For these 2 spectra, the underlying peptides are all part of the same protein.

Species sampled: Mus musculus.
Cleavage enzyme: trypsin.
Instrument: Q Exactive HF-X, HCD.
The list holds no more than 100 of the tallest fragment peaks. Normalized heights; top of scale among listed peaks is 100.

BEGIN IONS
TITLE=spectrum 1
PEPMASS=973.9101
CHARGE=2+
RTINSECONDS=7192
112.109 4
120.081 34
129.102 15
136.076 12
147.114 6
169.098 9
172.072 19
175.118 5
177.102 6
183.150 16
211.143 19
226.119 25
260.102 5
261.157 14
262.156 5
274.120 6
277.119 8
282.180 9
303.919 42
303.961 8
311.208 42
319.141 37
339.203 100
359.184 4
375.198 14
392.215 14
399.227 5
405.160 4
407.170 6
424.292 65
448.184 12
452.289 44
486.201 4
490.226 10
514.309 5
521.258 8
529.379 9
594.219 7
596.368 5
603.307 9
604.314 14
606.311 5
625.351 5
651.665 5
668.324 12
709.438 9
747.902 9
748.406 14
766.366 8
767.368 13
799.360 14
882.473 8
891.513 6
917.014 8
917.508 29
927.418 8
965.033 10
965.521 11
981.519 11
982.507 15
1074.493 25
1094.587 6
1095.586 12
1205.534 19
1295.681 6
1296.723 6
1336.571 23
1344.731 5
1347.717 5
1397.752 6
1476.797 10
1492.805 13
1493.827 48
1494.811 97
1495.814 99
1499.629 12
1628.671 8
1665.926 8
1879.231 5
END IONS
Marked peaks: {"b3": 319.141, "Imm-F": 120.081, "y9": 1074.493, "y11": 1336.571, "b2": 172.072, "y10": 1205.534, "y1-H2O": 129.102, "y7": 799.360, "y4": 392.215, "Imm-Y": 136.076, "y12": 1499.629, "y6": 668.324, "b4": 448.184, "y5": 521.258, "y8": 927.418, "y13": 1628.671, "b5-NH3": 594.219, "y1": 147.114}
Suggested sequence: NGFEYMMFQMFESSAK
Reliability: confident, 99%

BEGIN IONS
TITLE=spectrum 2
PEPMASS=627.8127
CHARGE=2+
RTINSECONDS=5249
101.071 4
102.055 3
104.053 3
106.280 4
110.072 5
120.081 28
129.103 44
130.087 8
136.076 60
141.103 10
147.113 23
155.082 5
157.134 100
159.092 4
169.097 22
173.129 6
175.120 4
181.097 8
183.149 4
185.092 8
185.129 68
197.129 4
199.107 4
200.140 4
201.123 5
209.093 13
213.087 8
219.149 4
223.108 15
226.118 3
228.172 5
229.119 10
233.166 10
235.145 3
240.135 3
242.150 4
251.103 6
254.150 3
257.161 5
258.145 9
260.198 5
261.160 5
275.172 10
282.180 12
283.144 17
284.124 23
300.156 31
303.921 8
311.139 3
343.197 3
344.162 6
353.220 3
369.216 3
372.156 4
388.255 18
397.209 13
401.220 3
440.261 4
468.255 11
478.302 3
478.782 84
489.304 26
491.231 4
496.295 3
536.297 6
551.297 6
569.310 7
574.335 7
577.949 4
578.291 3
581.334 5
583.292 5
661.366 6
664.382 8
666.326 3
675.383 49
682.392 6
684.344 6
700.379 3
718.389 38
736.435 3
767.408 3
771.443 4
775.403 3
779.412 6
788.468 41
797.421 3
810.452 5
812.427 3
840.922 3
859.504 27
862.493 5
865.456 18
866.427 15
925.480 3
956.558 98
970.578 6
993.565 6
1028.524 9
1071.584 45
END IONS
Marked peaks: {"Imm-Y": 136.076, "y1-H2O": 129.103, "y7": 718.389, "Imm-F": 120.081, "y1": 147.113, "y8": 865.456, "y4": 388.255, "b2-H2O": 209.093, "y9": 1028.524, "y1-NH3": 130.087, "y5": 574.335, "y6": 661.366, "y2": 260.198, "b3-H2O": 372.156, "a2": 199.107, "Imm-W": 159.092, "y7-H2O": 700.379, "a1": 102.055}
Suggested sequence: EPYFGSWGALK
Reliability: confident, 99%
Probable co-eluting peptide: ALDPALWTIQK (2+), giving b2 185.129, y2 275.172, b3 300.156, b4 397.209, y4 489.304, b6 581.334, y5 675.383, b7 767.408, y6 788.468, y7 859.504, y8 956.558, y9 1071.584

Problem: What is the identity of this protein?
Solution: Inhibitor of carbonic anhydrase (Inhca, Q9DBD0).

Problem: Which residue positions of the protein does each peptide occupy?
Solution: EPYFGSWGALK (202-212), NGFEYMMFQMFESSAK (633-648).

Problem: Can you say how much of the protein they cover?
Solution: 4% of the sequence (27 out of 700 residues).